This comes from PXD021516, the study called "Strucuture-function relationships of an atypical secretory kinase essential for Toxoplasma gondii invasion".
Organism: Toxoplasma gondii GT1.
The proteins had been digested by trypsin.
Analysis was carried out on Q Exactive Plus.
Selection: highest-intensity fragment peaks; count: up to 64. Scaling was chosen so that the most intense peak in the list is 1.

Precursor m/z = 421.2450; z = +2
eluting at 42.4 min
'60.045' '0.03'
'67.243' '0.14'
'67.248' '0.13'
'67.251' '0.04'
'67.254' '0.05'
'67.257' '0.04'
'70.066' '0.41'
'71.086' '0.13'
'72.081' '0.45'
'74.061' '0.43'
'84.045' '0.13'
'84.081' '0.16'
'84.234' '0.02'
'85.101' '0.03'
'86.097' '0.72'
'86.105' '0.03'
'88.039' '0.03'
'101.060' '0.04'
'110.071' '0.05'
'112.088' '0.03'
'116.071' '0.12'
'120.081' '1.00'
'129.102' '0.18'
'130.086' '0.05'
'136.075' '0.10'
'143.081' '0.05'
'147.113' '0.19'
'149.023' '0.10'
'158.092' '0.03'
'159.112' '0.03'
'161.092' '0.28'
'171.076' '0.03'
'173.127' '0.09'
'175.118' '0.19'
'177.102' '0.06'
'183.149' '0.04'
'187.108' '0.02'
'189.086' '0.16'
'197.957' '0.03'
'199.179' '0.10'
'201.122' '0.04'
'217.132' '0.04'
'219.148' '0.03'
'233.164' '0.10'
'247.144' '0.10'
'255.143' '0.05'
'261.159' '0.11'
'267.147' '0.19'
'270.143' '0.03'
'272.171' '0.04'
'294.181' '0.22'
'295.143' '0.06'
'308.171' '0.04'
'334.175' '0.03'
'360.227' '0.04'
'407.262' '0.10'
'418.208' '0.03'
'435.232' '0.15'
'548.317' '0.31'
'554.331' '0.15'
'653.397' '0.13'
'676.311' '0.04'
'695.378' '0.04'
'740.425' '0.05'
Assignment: TSVFLFK - confident, 99%
Modifications: none
Share of listed intensity explained: 66%
From protein: Gamma-soluble NSF attachment protein (TGGT1_320690, S7VYF8)
Species: Toxoplasma gondii
Precursor neutral mass: 840.475 Da
Order not fixed by the main ion series: none
Labelled peaks:
'60.045' '0.03' imm. S
'67.243' '0.14' ?
'67.248' '0.13' ?
'67.251' '0.04' ?
'67.254' '0.05' ?
'67.257' '0.04' ?
'70.066' '0.41' ?
'71.086' '0.13' ?
'72.081' '0.45' imm. V
'74.061' '0.43' a(1)
'84.045' '0.13' ?
'84.081' '0.16' imm. K-NH3
'84.234' '0.02' ?
'85.101' '0.03' ?
'86.097' '0.72' imm. L/I
'86.105' '0.03' ?
'88.039' '0.03' ?
'101.060' '0.04' ?
'110.071' '0.05' ?
'112.088' '0.03' ?
'116.071' '0.12' ?
'120.081' '1.00' imm. F
'129.102' '0.18' y(1)-H2O
'130.086' '0.05' y(1)-NH3
'136.075' '0.10' ?
'143.081' '0.05' ?
'147.113' '0.19' y(1)
'149.023' '0.10' ?
'158.092' '0.03' ?
'159.112' '0.03' int. SV-CO
'161.092' '0.28' a(2)
'171.076' '0.03' b(2)-H2O
'173.127' '0.09' ?
'175.118' '0.19' ?
'177.102' '0.06' ?
'183.149' '0.04' ?
'187.108' '0.02' int. SV
'189.086' '0.16' b(2)
'197.957' '0.03' ?
'199.179' '0.10' ?
'201.122' '0.04' ?
'217.132' '0.04' ?
'219.148' '0.03' int. VF-CO
'233.164' '0.10' int. FL-CO
'247.144' '0.10' int. VF
'255.143' '0.05' ?
'261.159' '0.11' int. FL
'267.147' '0.19' ?
'270.143' '0.03' b(3)-H2O
'272.171' '0.04' ?
'294.181' '0.22' y(2)
'295.143' '0.06' ?
'308.171' '0.04' ?
'334.175' '0.03' int. SVF
'360.227' '0.04' int. VFL
'407.262' '0.10' y(3)
'418.208' '0.03' ?
'435.232' '0.15' b(4)
'548.317' '0.31' b(5)
'554.331' '0.15' y(4)
'653.397' '0.13' y(5)
'676.311' '0.04' ?
'695.378' '0.04' b(6)
'740.425' '0.05' y(6)